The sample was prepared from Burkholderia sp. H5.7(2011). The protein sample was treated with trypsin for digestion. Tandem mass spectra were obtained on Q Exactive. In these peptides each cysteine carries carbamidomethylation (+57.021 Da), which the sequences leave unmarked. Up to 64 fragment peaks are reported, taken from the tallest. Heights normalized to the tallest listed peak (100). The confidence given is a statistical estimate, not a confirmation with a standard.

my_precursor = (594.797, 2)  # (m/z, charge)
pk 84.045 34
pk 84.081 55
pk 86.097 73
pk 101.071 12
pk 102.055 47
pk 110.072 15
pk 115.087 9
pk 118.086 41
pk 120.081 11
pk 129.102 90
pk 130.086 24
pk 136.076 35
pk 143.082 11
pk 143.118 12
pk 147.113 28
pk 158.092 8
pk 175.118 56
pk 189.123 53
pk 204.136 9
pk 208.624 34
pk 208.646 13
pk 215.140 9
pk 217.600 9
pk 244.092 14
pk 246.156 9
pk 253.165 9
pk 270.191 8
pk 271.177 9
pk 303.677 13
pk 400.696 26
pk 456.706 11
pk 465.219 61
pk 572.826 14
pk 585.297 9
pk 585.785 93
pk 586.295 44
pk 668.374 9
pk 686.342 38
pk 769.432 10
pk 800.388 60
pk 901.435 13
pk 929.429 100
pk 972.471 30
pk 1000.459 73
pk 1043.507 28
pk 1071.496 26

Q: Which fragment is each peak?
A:
84.05,Imm-E-H2O
86.10,Imm-L/I
102.06,Imm-E
115.09,AA-CO internal
118.09,y1+
143.08,AA internal
189.12,y2+
244.09,EN internal
253.17,b2-NH3+
270.19,b2+
400.70,b7++
456.71,b8-NH3++
465.22,b8++
585.79,p-H2O++
686.34,b6+
800.39,b7+
901.44,a8+
929.43,b8+
972.47,a9+
1000.46,b9+
1043.51,a10+
1071.50,b10+

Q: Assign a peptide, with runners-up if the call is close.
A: IRTGEENEAAV
Est. probability: 99%